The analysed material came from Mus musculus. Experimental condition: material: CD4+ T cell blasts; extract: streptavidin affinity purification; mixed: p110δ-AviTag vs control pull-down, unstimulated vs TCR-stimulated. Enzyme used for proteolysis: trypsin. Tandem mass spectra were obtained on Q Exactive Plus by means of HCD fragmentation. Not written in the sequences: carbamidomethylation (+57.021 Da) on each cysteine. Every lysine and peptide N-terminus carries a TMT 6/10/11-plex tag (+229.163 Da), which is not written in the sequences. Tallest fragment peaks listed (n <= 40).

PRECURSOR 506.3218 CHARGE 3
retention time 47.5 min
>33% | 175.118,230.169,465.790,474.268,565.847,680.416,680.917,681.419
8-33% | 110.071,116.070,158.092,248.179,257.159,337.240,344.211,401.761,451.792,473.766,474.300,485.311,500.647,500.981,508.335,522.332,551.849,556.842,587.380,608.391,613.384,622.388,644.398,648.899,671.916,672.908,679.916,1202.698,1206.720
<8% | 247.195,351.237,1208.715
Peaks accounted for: 175.118 y1, 474.300 y4, 587.380 y5, 344.211 b1, 351.237 b2++, 401.761 b3++, 465.790 b4++, 522.332 b5++, 565.847 b6++, 622.388 b7++, 671.916 b8++, 158.092 y1-NH3, 257.159 y2-NH3, 556.842 b6-H2O++, 613.384 b7-H2O++, 500.647 precursor-NH3+++, 230.169 cleaved tag, 500.981 precursor-NH3+++ M+1
Proposed sequence: NKTQISLVR
Estimated confidence: very strong, 99%
Not ruled out: nothing close
Modifications: only the fixed ones; Molecular formula: C61[13C]8H123N17[15N]2O18; Intensity explained: 49%; Bond coverage: 8 of 8; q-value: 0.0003; Protein match: DNA-directed RNA polymerase II subunit RPB2 (Polr2b, Q8CFI7); Protein's organism: Mus musculus; Neutral mass: 1515.944 Da